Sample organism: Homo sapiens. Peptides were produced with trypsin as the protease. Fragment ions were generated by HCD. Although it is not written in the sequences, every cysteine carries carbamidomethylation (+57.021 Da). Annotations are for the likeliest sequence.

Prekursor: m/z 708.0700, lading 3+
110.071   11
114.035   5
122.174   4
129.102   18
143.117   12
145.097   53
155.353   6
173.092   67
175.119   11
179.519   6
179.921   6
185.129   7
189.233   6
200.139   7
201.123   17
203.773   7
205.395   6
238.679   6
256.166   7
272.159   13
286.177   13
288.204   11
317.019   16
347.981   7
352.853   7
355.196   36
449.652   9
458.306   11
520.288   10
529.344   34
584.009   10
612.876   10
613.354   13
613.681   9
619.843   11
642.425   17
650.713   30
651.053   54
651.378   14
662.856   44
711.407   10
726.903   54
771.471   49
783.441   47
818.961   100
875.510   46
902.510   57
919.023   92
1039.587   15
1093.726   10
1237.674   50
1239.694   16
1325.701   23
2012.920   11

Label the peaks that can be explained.
175.119 is y_1+; 288.204 is y_2+; 458.306 is y_4+; 529.344 is y_5+; 642.425 is y_6+; 771.471 is y_7+; 902.510 is y_8+; 1039.587 is y_9+; 520.288 is y_9++; 1237.674 is y_11+; 662.856 is y_12++; 726.903 is y_13++; 783.441 is y_14++; 818.961 is y_15++; 875.510 is y_16++; 919.023 is y_17++; 650.713 is y_18+++; 173.092 is b_2+; 286.177 is b_3+; 355.196 is b_4-H2O+; 145.097 is a_2+; 185.129 is int. AL; 201.123 is int. LS; 272.159 is int. ALS; 110.071 is immonium H; 651.053 is y_18+++ 13C

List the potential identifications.
TALSIALKSPTHMEIAGLLR
Estimated probability: 0.99